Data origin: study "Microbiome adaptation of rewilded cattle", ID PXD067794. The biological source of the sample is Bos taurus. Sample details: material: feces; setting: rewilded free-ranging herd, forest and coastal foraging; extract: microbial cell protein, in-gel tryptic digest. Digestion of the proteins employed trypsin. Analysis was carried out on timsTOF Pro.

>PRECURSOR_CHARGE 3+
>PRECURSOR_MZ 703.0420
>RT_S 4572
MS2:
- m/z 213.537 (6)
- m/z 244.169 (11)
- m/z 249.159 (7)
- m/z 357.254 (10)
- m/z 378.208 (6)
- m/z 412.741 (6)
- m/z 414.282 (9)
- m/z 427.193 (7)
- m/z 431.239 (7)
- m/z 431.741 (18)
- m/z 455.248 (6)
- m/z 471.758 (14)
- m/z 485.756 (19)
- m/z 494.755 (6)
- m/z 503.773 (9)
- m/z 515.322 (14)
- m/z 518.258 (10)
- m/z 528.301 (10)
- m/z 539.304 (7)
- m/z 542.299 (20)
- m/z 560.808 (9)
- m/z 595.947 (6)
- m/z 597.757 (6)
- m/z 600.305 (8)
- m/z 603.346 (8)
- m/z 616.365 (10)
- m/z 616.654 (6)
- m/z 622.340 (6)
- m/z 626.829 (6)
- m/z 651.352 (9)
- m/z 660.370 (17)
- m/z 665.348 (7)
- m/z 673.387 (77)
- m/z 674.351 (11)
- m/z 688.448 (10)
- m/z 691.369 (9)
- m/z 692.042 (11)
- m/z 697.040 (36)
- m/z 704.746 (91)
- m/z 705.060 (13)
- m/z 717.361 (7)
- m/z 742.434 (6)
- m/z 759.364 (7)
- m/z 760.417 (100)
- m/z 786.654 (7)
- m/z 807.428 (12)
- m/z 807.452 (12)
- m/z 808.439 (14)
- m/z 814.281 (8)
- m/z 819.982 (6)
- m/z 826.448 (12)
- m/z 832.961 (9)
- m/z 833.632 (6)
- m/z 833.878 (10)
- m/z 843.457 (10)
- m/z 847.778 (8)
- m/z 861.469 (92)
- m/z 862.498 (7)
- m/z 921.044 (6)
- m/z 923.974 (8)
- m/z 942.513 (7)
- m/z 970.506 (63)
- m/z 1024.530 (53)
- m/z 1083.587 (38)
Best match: GFVDKLFYIYTSGTTGLPK (prob. 99%)
Molecular formula: C101H151N21O28
Precursor mass error: +0.2 ppm
Share of listed intensity explained: 61%
Cleavages seen: 11 of 18
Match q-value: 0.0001
Neutral mass: 2106.104 Da
Peak annotations: 244.169 -> y2 | 249.159 -> y5-H2O^2 | 357.254 -> y3 | 431.239 -> y9^2 | 485.756 -> b8^2 | 503.773 -> y10-H2O^2 | 515.322 -> y5 | 542.299 -> b9^2 | 560.808 -> y11-NH3^2 | 616.365 -> y6 | 660.370 -> b6 | 665.348 -> b11-H2O^2 | 673.387 -> y7 | 674.351 -> b11^2 | 697.040 -> precursor-H2O^3 | 760.417 -> y8 | 807.428 -> b7 | 843.457 -> y9-H2O | 861.469 -> y9 | 923.974 -> b17-NH3^2 | 942.513 -> a8 | 970.506 -> b8 | 1024.530 -> y10 | 1083.587 -> b9